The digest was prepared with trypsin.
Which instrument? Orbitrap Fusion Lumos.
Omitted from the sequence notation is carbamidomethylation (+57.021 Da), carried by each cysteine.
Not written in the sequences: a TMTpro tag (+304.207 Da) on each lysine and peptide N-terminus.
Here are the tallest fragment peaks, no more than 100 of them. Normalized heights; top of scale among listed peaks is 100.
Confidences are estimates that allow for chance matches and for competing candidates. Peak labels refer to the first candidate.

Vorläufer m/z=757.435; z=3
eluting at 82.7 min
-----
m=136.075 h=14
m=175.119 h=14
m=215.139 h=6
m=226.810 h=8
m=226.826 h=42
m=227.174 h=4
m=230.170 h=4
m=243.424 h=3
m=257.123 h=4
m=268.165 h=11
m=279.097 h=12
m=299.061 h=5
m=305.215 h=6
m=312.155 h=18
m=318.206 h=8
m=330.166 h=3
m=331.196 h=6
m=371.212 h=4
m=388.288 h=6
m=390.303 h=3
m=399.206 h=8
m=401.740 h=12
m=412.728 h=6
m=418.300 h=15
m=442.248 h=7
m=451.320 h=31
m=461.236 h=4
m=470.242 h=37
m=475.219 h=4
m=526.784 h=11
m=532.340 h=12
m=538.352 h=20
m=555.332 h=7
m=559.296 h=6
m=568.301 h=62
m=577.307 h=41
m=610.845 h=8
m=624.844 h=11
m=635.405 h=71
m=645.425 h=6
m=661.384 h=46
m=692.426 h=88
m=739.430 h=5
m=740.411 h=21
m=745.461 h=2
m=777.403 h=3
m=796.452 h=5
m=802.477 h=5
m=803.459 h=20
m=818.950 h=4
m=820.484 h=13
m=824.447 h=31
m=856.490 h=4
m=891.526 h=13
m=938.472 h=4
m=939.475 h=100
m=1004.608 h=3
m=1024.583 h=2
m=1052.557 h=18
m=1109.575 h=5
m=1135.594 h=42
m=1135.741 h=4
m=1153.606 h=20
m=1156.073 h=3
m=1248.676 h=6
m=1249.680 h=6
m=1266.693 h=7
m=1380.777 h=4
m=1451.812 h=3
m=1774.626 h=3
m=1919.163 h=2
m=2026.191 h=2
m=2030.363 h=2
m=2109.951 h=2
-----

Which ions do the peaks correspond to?
451.320: y_1 | 538.352: y_2 | 635.405: y_3 | 318.206: y_3²⁺ | 692.426: y_4 | 820.484: y_5 | 891.526: y_6 | 1004.608: y_7 | 418.300: b_1 | 532.340: b_2 | 661.384: b_3 | 824.447: b_4 | 939.475: b_5 | 1052.557: b_6 | 1153.606: b_7 | 1266.693: b_8 | 802.477: y_5-H2O | 803.459: y_5-NH3 | 401.740: y_5-H2O²⁺ | 796.452: y_12-H2O²⁺ | 1135.594: b_7-H2O | 1248.676: b_8-H2O | 390.303: a_1 | 215.139: internal IT | 227.174: internal LL | 257.123: internal AQG | 279.097: internal YD | 312.155: internal DIT-H2O | 330.166: internal DIT | 136.075: imm(Y) | 305.215: tag ion | 1249.680: b_8-H2O iso1

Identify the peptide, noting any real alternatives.
INEYDITLLAQGPSK
Certainty: 0.99

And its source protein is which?
Translocation and assembly module TamB C-terminal domain-containing protein (Bd2494, Q6MKB2), residues 1148 to 1162.